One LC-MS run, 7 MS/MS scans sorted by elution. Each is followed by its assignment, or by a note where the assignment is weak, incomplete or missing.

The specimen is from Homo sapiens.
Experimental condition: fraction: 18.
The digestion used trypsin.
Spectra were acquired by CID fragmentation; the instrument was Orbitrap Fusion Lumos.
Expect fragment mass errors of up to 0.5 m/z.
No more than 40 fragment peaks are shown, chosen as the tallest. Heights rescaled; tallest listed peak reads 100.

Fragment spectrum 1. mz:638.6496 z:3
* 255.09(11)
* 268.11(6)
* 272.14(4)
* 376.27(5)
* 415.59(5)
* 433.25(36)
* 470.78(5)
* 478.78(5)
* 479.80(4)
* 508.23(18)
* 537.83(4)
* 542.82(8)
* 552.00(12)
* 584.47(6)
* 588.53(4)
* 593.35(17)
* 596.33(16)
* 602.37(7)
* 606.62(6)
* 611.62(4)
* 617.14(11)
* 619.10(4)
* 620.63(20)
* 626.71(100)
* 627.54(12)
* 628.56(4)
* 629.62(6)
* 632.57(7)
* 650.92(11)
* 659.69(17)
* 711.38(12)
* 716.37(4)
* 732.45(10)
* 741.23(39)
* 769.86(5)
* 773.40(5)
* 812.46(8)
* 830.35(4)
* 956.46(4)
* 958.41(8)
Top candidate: (tmt)-GSGGGGGGGGQGSTN(deam)YGK(tmt)
ID confidence: confident
Cleavages seen: 10 of 17 | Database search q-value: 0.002 | Residues the ladder does not order: G1-G8
Fragment matches: y1 (376.27), y2 (433.25), y3 (596.33), y4 (711.38), y5 (812.46), y7 (956.46), y7^2 (478.78), b8 (716.37), b9 (773.40), b10 (830.35), b11 (958.41), b12^2 (508.23), b13^2 (552.00), b15^2 (659.69), b16^2 (741.23), b17^2 (769.86), b11-18^2 (470.78), b14-18^2 (593.35), b15-18^2 (650.92), b16-18^2 (732.45)

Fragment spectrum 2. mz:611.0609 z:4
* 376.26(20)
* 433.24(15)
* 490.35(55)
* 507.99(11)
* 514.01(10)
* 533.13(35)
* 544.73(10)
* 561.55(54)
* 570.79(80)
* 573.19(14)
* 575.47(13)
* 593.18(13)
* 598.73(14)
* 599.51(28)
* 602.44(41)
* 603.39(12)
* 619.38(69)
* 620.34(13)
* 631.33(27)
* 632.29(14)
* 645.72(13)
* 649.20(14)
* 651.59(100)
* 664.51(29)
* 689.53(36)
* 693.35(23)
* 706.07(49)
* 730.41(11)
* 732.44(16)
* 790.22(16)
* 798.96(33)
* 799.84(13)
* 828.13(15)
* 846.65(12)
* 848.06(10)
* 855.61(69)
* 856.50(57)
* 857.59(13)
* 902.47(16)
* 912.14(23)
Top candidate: no confident match

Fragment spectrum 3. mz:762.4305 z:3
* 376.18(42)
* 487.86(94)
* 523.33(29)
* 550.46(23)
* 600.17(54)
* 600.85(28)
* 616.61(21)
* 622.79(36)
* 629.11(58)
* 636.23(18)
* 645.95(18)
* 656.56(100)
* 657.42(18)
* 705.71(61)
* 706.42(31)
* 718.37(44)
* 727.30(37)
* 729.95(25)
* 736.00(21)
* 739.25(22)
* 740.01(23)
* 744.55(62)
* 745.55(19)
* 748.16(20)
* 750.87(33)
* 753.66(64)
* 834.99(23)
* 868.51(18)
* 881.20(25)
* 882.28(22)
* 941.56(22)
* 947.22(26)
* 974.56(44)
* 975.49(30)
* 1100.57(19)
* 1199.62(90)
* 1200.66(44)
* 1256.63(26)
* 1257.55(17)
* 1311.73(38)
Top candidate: not identified

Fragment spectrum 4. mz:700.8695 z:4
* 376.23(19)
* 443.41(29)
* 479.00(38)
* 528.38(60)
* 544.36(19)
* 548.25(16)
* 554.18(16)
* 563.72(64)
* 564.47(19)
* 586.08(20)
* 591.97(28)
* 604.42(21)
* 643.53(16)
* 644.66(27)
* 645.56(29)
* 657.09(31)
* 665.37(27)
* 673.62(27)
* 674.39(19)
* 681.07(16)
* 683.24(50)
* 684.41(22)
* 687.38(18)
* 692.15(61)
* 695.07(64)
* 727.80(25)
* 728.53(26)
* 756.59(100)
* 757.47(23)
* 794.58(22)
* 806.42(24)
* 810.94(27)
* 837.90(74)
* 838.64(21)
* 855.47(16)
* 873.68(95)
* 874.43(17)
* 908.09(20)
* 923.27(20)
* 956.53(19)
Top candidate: no reliable match

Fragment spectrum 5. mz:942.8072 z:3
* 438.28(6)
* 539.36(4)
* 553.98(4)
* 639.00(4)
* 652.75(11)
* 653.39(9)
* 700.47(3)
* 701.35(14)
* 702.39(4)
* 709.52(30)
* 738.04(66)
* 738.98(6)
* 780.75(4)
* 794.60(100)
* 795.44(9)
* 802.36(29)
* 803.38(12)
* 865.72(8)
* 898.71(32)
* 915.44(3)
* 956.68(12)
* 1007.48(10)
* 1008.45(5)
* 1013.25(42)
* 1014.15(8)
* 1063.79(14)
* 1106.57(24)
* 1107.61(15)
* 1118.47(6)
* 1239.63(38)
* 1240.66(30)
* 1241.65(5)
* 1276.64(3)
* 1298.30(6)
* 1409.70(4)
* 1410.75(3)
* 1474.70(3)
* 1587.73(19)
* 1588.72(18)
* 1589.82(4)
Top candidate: (tmt)-EAMQQADDWLGIPQVITPEEIVD
ID confidence: fairly confident
Cleavages seen: 8 of 22 | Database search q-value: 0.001 | Peptide ends: one end was not made by the enzyme | Residues the ladder does not order: E1-D8, P13-V15, P18-D23
Fragment matches: y6 (701.35), y7 (802.36), y8 (915.44), y11 (1239.63), y13 (1409.70), b8 (1118.47), b9^2 (652.75), b10^2 (709.52), b11 (1474.70), b11^2 (738.04), b12 (1587.73), b12^2 (794.60), b15^2 (956.68), b16^2 (1013.25), b17^2 (1063.79), a9 (1276.64), y6 13C (702.39), y7 13C (803.38), y11 13C (1240.66), y13 13C (1410.75), b12 13C (1588.72)

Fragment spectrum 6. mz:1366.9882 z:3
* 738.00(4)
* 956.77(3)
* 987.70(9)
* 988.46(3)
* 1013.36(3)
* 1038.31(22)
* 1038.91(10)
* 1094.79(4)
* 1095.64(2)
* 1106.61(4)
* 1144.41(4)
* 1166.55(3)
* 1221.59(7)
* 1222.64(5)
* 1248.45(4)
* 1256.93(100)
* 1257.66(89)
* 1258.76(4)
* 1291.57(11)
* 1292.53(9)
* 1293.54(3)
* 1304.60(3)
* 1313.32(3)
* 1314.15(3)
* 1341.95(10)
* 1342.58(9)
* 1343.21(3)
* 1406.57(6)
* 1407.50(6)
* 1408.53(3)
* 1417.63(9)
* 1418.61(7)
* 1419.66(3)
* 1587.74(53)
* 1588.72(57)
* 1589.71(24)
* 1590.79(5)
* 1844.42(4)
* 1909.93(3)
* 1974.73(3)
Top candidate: (tmt)-EAMQQADDWLGIPQVITPEEIVDPNVDEHSVMTY
ID confidence: fairly confident
Cleavages seen: 10 of 33 | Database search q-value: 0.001 | Peptide ends: one end was not made by the enzyme | Residues the ladder does not order: E1-W9, P13-Q14, P18-V22, P24-Y34
Fragment matches: y11 (1291.57), y12 (1406.57), y17^2 (987.70), y18^2 (1038.31), y19^2 (1094.79), y20^2 (1144.41), y22^2 (1256.93), y23^2 (1313.32), y24^2 (1341.95), b9 (1304.60), b10 (1417.63), b12 (1587.74), y11 13C (1292.53), y12 13C (1407.50), b10 13C (1418.61), b12 13C (1588.72)

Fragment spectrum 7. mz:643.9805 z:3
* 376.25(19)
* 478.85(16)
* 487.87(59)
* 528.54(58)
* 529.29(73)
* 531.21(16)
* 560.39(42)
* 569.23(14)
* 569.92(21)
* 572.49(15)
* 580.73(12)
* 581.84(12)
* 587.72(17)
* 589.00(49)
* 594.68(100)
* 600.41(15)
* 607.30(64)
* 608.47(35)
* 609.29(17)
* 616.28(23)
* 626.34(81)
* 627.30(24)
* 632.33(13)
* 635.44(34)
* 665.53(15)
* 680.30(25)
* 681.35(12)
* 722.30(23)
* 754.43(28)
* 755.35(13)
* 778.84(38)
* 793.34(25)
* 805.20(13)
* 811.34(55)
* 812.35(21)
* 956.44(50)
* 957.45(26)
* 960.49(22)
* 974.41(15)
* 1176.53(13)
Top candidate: (tmt)-ADC(triox)ILYYGFGDIFR
ID confidence: doubtful
Fragment matches: y5 (607.30), y6 (754.43), y7 (811.34), y8 (974.41), y8^2 (487.87), y9^2 (569.23), b4 (680.30), b5 (793.34), b6 (956.44), b7^2 (560.39), b8 (1176.53), b8^2 (589.00), b12^2 (805.20), y8-18^2 or b6^2 (478.85), b4 13C (681.35), y6 13C (755.35), y7 13C (812.35), b6 13C (957.45)